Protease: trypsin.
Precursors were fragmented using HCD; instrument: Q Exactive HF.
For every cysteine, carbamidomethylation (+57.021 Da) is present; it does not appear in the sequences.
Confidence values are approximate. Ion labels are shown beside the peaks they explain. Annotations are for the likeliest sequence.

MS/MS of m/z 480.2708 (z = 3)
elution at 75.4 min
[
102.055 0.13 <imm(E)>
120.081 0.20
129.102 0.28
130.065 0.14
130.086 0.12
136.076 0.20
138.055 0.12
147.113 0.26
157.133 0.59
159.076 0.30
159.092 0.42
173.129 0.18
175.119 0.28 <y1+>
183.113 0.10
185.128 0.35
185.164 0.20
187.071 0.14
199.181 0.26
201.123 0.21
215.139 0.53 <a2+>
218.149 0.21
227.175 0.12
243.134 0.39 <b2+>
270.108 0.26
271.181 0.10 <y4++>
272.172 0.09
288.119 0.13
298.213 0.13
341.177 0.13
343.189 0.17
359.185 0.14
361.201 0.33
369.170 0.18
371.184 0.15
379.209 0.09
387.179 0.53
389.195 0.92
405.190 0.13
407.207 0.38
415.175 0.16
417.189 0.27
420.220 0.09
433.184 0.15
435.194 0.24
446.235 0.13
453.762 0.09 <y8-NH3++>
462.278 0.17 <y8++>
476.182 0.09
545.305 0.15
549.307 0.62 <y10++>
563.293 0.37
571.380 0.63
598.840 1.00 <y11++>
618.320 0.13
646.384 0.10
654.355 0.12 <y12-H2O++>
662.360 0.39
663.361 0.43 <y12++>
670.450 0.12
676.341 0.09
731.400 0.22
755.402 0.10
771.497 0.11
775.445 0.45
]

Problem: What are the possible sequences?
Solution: LEVSSPGLDRPLR [secure]